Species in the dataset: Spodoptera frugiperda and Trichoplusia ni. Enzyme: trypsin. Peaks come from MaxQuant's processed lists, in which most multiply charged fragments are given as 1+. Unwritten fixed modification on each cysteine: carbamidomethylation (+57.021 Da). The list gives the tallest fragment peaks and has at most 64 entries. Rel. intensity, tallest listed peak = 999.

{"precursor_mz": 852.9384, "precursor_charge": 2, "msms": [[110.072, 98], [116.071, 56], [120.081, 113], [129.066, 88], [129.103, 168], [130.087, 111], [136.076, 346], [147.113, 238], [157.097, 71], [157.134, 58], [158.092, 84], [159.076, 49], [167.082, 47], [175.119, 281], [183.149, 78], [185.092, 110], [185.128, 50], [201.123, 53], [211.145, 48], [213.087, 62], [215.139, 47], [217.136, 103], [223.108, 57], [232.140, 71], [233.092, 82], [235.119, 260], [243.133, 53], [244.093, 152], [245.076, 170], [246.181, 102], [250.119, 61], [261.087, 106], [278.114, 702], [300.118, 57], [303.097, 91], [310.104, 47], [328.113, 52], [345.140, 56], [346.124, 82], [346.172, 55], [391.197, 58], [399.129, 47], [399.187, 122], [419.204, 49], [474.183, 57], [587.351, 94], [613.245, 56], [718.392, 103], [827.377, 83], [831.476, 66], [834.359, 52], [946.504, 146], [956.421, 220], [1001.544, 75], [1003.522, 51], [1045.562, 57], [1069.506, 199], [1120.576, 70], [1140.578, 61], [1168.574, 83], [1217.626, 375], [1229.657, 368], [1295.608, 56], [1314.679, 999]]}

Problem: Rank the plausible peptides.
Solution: {"YNLPPSSEDTIEIVK": "near certain, 99%"}

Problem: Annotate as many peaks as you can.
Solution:
ion	m/z
y1	147.113
y2	246.181
y8	946.504
y10	1120.576
y11	1217.626
y12	1314.679
b2	278.114
b3	391.197
y1-H2O	129.103
y1-NH3	130.087
b2-NH3	261.087
a2	250.119
internal PS-CO	157.097
internal PS-H2O	167.082
internal LP-CO	183.149
internal PS	185.092
internal LP	211.145
internal TI	215.139
internal IE	243.133
internal ED	245.076
internal EDT-H2O	328.113
internal EDT	346.124
internal PPSSED	613.245
Y immonium	136.076

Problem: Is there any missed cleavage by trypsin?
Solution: Count: 0.

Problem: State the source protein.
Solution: SFRICE_001858 (SFRICE_001858, A0A2H1V7H1, Spodoptera frugiperda), residues 311 to 325; it is shared, with other genes numbering 1.

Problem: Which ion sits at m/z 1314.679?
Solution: The ion observed at m/z 1314.679 is y12. It represents the last 12 residues (PPSSEDTIEIVK), charge 1+.

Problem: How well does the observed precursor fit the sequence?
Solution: The m/z calculates to 852.9382, so the error is +0.3 ppm.